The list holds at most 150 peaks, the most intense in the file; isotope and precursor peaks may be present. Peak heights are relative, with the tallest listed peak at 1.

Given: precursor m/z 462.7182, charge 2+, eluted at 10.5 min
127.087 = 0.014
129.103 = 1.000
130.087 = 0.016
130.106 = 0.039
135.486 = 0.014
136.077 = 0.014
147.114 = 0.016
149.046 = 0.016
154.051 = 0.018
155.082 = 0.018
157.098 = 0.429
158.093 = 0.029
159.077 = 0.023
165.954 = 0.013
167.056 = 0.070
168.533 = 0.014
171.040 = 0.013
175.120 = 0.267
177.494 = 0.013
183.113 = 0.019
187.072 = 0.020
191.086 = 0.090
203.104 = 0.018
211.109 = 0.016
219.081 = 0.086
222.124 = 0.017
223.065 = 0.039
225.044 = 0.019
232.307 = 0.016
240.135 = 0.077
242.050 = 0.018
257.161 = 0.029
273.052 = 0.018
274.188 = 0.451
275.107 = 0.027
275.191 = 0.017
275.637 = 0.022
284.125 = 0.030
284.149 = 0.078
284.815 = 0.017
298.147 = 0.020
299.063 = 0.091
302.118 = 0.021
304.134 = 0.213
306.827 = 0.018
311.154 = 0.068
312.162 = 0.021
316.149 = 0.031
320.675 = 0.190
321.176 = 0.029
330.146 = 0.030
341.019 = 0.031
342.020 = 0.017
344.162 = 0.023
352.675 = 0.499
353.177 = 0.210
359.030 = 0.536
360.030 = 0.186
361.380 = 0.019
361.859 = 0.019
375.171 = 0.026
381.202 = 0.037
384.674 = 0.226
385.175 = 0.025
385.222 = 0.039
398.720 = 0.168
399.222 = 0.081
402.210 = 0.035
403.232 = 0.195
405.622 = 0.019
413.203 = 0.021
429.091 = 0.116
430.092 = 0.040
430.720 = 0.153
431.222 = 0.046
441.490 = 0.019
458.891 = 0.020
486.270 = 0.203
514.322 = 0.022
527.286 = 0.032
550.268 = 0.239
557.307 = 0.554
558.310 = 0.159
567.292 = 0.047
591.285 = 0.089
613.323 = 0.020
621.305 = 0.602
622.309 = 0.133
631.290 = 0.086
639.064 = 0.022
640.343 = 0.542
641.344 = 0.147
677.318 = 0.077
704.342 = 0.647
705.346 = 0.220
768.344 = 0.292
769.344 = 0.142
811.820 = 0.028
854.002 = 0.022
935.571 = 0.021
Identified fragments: 175.120 -> y1 +R, 274.188 -> y2 +V, 403.232 -> y3 +E, 550.268 -> y4 +M(+15.99), 275.637 -> y4++, 621.305 -> y5 +A, 311.154 -> y5++, 768.344 -> y6 +M(+15.99), 384.674 -> y6++, 157.098 -> b2 +GV, 304.134 -> b3 +M(+15.99), 375.171 -> b4 +A, 158.093 -> y1-NH3, 257.161 -> y2-NH3, 385.222 -> y3-H2O, 486.270 -> y4-CH4SO, 557.307 -> y5-CH4SO, 704.342 -> y6-CH4SO, 352.675 -> y6-CH4SO++, 240.135 -> b3-CH4SO, 129.103 -> a2, 430.720 -> p-CH4SO++, 191.086 -> internal M(+15.99)A-CO, 219.081 -> internal M(+15.99)A, 130.106 -> a2 isotope, 275.191 -> y2 isotope, 353.177 -> y6-CH4SO++ isotope, 385.175 -> y6++ isotope, 431.222 -> p-CH4SO++ isotope, 558.310 -> y5-CH4SO isotope, 622.309 -> y5 isotope, 705.346 -> y6-CH4SO isotope, 769.344 -> y6 isotope
Top hit: GVM(+15.99)AM(+15.99)EVR
Conf.: high
Modified residues: oxidation on M3 and oxidation on M5 | Calculated mass: 923.4205 Da | Intensity explained: 67% | Bonds covered: 6 of 7 | Observed mass: 923.422 Da | Residues whose order the peaks leave open: G1-V2

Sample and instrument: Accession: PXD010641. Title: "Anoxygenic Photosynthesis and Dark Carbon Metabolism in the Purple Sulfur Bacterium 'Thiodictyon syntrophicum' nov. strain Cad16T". Source species: Candidatus Thiodictyon syntrophicum str. Cad16. Protease used: trypsin. Peptides were fragmented with HCD and the spectra were recorded on Q Exactive.